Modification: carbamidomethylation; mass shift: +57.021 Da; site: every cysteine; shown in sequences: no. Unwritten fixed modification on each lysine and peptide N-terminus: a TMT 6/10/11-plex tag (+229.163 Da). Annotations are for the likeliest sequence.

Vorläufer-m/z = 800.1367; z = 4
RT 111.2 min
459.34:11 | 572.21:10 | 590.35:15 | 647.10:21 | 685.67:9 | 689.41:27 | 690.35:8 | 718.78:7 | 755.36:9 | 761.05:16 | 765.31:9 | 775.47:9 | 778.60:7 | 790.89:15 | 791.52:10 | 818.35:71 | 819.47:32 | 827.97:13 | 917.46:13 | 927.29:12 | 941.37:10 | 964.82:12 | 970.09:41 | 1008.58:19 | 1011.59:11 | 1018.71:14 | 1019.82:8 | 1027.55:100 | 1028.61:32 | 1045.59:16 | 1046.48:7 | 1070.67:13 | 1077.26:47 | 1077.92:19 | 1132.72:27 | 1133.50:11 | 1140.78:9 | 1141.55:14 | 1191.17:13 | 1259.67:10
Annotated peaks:
778.60,y12^2
827.97,y13^2 +V
941.37,y15^2 +NL
970.09,y16^2 +G
647.10,y16^3
1027.55,y17^2 +N[+0.9840]
685.67,y17^3
1077.26,y18^2 +V
718.78,y18^3
590.35,b4
689.41,b5 +V
818.35,b6 +E
917.46,b7 +V
1045.59,b8 +Q
1259.67,b10 +VN[+0.9840]
964.82,b16^2
1070.67,b18^2 +PD
927.29,b23^3
1008.58,b25^3 +ED
1018.71,y17-H2O^2
690.35,b5 iso1
819.47,b6 iso1
1046.48,b8 iso1
Top hit: SGDTVEVQVN[+0.9840]GNLVREPDHMELEEDR
Confidence in the match: confident
Competing matches: none
Modifications: deamidation on N10 | Elemental formula: C129[13C]4H214N37[15N]O51S | Calculated mass: 3196.5145 Da | Error: +1.0 ppm | Share of listed intensity explained: 69% | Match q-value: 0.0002 | Protein: Proton-coupled zinc antiporter SLC30A1 (SLC30A1, Q9Y6M5) | Protein positions: 214-239 | Taxon: Homo sapiens | Measured neutral mass: 3196.518 Da | Order not fixed by the main ion series: S1-T4, N12-L13, R15-E16, P17-D18, H19-E23, E24-D25

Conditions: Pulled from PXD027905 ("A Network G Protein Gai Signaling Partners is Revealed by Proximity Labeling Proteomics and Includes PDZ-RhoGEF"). Taxon: Homo sapiens. Proteolysis was carried out with trypsin. Run on Orbitrap Fusion, fragmented with CID. Fragment m/z values are accurate only to about 0.5.